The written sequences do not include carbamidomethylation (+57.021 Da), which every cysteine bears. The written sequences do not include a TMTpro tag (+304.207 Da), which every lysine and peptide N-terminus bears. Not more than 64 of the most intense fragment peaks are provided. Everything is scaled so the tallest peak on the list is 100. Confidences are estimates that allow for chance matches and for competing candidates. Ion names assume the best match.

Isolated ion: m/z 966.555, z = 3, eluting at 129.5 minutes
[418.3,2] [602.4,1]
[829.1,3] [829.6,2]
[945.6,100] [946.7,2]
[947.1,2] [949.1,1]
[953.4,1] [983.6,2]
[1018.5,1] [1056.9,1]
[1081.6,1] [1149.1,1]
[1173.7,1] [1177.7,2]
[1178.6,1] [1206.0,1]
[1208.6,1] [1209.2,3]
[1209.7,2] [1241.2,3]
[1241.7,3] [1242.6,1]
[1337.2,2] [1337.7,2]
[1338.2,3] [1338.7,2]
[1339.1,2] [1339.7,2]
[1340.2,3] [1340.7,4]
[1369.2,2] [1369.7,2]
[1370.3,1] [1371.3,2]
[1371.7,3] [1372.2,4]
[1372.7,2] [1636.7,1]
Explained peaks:
1241.7	y13
1241.2	y26 2+
829.1	b14 2+
1242.6	y13 isotope
Best match: IALALTAISLGTARPPPSM[Oxidation]SAAGLAAR, low, 60%; none of these, low, 40%
Measured neutral mass: 2896.643 Da

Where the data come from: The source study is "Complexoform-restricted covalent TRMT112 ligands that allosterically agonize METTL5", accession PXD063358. Species of origin: Homo sapiens. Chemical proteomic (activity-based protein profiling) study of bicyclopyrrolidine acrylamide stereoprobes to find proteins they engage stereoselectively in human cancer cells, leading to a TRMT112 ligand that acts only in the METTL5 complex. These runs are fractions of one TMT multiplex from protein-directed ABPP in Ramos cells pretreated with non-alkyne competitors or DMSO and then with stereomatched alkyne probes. Digested with trypsin. The peptide ions were fragmented by CID. Expect fragment mass errors of up to 0.5 m/z.